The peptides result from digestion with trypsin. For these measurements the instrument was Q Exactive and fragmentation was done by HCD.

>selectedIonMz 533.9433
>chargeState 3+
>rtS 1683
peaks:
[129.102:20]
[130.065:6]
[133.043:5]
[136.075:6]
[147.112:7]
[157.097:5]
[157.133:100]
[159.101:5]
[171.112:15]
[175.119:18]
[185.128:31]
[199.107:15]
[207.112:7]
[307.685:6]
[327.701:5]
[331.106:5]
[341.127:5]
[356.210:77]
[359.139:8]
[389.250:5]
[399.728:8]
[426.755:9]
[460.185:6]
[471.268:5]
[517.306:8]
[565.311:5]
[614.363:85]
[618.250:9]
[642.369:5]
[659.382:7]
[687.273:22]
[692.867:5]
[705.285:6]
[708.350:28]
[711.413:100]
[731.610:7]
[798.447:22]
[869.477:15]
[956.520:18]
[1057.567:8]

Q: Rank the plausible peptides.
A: {"ALPTC(cam)TSASPPQK(gg)K": "99%"}

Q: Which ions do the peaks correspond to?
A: 129.102 is y1-H2O, 133.043 is imm. C(cam), 147.112 is y1, 157.133 is a2, 171.112 is internal-PT-CO, 185.128 is b2, 199.107 is internal-PT, 307.685 is y4^2, 341.127 is internal-PTC(cam)-H2O, 356.210 is y5^2, 359.139 is internal-PTC(cam), 389.250 is y2, 399.728 is y6^2, 460.185 is internal-PTC(cam)T, 517.306 is y3, 565.311 is internal-PPQK(gg), 614.363 is y4, 618.250 is internal-PTC(cam)TSA, 708.350 is y12^2, 711.413 is y5, 798.447 is y6, 869.477 is y7, 956.520 is y8, 1057.567 is y9

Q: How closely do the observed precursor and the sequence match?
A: The calculated m/z is 533.9435, so the error is -0.4 ppm.

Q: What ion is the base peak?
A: The identity of the m/z 157.133 peak is a2: the first 2 residues (AL), charge 1+, minus CO.

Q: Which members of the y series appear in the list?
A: y1, y2, y3, y4, y5, y6, y7, y8, y9 and y12.

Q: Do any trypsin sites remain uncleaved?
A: None.